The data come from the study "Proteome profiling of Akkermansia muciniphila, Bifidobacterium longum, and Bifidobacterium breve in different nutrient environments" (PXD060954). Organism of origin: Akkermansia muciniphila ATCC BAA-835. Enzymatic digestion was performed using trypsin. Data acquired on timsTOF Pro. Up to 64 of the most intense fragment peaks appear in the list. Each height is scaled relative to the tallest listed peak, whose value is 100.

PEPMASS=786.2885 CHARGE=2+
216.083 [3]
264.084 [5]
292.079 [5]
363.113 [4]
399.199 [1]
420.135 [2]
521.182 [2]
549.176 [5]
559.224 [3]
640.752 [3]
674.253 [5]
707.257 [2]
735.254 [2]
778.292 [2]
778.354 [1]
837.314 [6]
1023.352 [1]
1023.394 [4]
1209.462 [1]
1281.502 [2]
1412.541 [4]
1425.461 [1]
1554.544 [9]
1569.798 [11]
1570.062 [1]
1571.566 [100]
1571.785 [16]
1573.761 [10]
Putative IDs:
1. C[Carbamidomethyl]MAGEWYDC[Carbamidomethyl]HDK, probability 99%
PTMs: carbamidomethylation on C1 and carbamidomethylation on C9 | Chemical formula: C65H90N18O22S3 | Precursor error: -0.9 ppm | Bonds covered: 9 of 11 | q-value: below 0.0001 | Protein: Nodulation protein L (Amuc_0739, B2UQ40) | Residues whose order the peaks leave open: C1-M2, H10-D11
Fragment ions: 1571.566 -> p+ | 837.314 -> y6+ | 674.253 -> y5+ | 549.176 -> b5+ | 264.084 -> a2+ | 292.079 -> b2+ | 1023.394 -> y7+ | 363.113 -> b3+ | 640.752 -> y10++ | 559.224 -> y4+ | 420.135 -> b4+ | 735.254 -> b6+ | 521.182 -> a5+ | 707.257 -> a6+ | 1209.462 -> y9+ | 399.199 -> y3+ | 1425.461 -> b11+